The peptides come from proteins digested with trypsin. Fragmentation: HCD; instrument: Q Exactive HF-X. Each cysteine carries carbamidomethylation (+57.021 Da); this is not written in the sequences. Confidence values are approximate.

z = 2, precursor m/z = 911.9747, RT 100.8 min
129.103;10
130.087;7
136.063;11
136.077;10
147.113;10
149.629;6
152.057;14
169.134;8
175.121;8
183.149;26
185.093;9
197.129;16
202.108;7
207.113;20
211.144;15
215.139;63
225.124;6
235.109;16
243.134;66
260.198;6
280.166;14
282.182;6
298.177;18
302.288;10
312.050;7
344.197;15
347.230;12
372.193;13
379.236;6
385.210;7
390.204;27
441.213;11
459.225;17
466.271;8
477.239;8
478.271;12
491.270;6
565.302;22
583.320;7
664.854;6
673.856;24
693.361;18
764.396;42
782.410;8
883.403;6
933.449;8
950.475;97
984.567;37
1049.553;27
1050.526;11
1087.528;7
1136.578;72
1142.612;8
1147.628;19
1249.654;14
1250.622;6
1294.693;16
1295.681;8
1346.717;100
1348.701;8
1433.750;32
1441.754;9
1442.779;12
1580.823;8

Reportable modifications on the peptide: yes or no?
No, none to report.

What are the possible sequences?
ELFSPLSVWAQSMSIK
Probability: 0.99
Not ruled out: none found

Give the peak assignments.
147.113 y1, 260.198 y2, 347.230 y3, 478.271 y4, 565.302 y5, 693.361 y6, 764.396 y7, 950.475 y8, 1049.553 y9, 1136.578 y10, 1249.654 y11, 1346.717 y12, 673.856 y12++, 1433.750 y13, 1580.823 y14, 243.134 b2, 390.204 b3, 477.239 b4, 129.103 y1-H2O, 130.087 y1-NH3, 933.449 y8-NH3, 664.854 y12-H2O++, 782.410 y14-NH3++, 225.124 b2-H2O, 372.193 b3-H2O, 459.225 b4-H2O, 215.139 a2, 183.149 int PL-CO, 185.093 int SP, 207.113 int FS-CO, 211.144 int PL, 235.109 int FS, 280.166 int SPL-H2O, 298.177 int SPL, 385.210 int SPLS

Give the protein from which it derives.
Uncharacterized protein (Esi_0037_0130, D8LLR8), residues 50 to 65.

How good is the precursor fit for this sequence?
With a calculated m/z of 911.9740, the error comes to +0.7 ppm.

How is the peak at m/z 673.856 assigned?
m/z 673.856 = y12++; the last 12 residues (PLSVWAQSMSIK), charge 2+.

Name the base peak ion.
The annotation at m/z 1346.717 is y12, which stands for the last 12 residues (PLSVWAQSMSIK), charge 1+.